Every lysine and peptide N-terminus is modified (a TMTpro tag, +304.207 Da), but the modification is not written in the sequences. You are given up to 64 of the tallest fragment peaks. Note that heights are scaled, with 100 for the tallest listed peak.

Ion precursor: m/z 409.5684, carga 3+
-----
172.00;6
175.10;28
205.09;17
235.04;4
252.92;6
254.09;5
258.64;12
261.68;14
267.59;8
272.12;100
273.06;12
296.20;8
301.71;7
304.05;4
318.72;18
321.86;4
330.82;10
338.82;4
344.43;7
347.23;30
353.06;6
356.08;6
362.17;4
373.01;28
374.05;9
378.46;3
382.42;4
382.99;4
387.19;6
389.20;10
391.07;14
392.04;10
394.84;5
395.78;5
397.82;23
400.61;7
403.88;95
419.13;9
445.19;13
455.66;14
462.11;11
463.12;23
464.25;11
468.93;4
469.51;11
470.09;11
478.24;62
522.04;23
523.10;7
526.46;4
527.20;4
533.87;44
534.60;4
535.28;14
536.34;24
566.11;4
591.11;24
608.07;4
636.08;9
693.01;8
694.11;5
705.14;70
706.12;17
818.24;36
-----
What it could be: {"GTAGNIHPR": "firm"}
Molecular formula: C46[13C]7H88N16[15N]2O15
Monoisotopic mass: 1225.6852 Da
Error: -1.5 ppm
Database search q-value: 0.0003
Neutral mass: 1225.683 Da
Order taken from the database: none
Matched peaks:
272.12 → y2
705.14 → b5
478.24 → b7 2+
533.87 → b3
818.24 → b6
347.23 → y6 2+
175.10 → y1
591.11 → b4
522.04 → y4
463.12 → b2
318.72 → y5 2+
205.09 → y3 2+
706.12 → b5 isotope
261.68 → y4 2+
391.07 → y3-H2O
636.08 → y5
296.20 → b4 2+
693.01 → y6
523.10 → y4 isotope
353.06 → b5 2+
694.11 → y6 isotope
382.42 → y7 2+
362.17 → b1

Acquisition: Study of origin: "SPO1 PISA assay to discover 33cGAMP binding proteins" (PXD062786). The sample derives from Bacillus phage SPO1. The sample: material: phage-infected cell lysate; extract: soluble protein after heat treatment (PISA); multiplexed conditions: buffer control, 3′3′-cGAMP 200 µM, 3′3′-cGG 200 µM; heat gradient 48–58 °C. Proteolysis: trypsin. Mass spectrometer: Orbitrap Eclipse. Fragmentation method: CID. MS2 resolution: low (0.5 m/z tolerance).